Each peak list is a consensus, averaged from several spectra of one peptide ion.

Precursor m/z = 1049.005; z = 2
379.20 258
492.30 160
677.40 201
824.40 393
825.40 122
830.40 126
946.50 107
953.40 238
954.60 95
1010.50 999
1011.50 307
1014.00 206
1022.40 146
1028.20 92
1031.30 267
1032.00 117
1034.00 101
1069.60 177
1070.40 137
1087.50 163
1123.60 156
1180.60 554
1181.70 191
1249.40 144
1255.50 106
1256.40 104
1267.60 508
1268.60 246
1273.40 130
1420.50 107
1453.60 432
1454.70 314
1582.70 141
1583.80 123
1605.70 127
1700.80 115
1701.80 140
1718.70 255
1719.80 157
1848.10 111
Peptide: ATNDLEWSGLGEFNAIFGR, very strong
Molecular formula: C94H137N25O30
Theoretical neutral mass: 2095.9963 Da
Cleavages seen: 11 of 18
Order taken from the database: A1-L5, N14-A15, F17-R19
Peak identities:
379.20	y3
492.30	y4
677.40	y6
824.40	y7
825.40	y7 13C
830.40	b7
953.40	y8
954.60	y8 13C
1010.50	y9
1011.50	y9 13C
1069.60	b10-H2O
1070.40	b10-H2O 13C
1087.50	b10
1123.60	y10
1180.60	y11
1181.70	y11 13C
1255.50	b12-H2O
1256.40	b12-H2O 13C
1267.60	y12
1268.60	y12 13C
1420.50	b13
1453.60	y13
1454.70	y13 13C
1582.70	y14
1583.80	y14 13C
1605.70	b15
1700.80	b16-H2O
1701.80	b16-NH3
1718.70	b16
1719.80	b16 13C

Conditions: organism=Schizosaccharomyces pombe. Fragmented using CID. Fragment m/z values are accurate only to about 0.5.